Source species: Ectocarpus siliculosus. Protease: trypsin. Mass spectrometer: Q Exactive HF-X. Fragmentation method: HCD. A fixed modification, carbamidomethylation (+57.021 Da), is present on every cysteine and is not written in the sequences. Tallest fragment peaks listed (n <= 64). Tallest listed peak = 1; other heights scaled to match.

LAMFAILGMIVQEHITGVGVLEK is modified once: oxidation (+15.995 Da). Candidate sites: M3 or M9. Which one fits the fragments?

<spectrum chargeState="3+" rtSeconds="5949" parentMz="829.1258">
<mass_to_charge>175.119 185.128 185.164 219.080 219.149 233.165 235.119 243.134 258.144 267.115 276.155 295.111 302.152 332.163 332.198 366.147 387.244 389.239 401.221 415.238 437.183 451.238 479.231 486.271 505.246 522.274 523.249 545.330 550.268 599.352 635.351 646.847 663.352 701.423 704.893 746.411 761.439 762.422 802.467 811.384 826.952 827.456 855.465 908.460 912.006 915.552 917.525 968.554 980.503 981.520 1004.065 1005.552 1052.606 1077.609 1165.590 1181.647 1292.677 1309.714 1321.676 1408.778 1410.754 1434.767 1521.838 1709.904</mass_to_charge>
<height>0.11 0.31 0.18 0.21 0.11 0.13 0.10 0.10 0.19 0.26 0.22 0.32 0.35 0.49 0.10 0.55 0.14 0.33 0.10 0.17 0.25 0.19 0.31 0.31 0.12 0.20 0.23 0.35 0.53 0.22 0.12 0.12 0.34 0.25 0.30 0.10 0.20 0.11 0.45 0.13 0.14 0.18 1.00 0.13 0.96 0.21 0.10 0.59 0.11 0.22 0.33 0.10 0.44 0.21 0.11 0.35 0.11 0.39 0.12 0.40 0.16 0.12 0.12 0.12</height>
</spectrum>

The site is M3, that is, LAM[Oxidation]FAILGMIVQEHITGVGVLEK. The evidence from y16++ at 855.465, y17++ at 912.006 and y18++ at 968.554 fits M3 and not M9.

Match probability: 99%
Explained peaks:
y2 +EK: 276.155
y3 +L: 389.239
y5 +GV: 545.330
y7 +GV: 701.423
y8 +T: 802.467
y9 +I: 915.552
y10 +H: 1052.606
y11 +E: 1181.647
y12 +Q: 1309.714
y13 +V: 1408.778
y13++: 704.893
y14++ +I: 761.439
y15++ +M: 826.952
y16 +G: 1709.904
y16++: 855.465
y17++ +L: 912.006
y18++ +I: 968.554
y19++ +A: 1004.065
y20++ +F: 1077.609
b2 +LA: 185.128
b3 +M[Oxidation]: 332.163
b4 +F: 479.231
b5 +A: 550.268
b6 +I: 663.352
y2-H2O: 258.144
y12-NH3: 1292.677
y12-NH3++: 646.847
b5-CH4SO: 486.271
b6-CH4SO: 599.352
a4: 451.238
a5: 522.274
int(AM[Oxidation]): 219.080
int(LE): 243.134
int(M[Oxidation]F-CO): 267.115
int(M[Oxidation]F): 295.111
int(LGM): 302.152
int(FAI): 332.198
int(AM[Oxidation]F): 366.147
int(GMIV): 401.221
int(ILGM): 415.238
int(AM[Oxidation]FA): 437.183
y15++ iso1: 827.456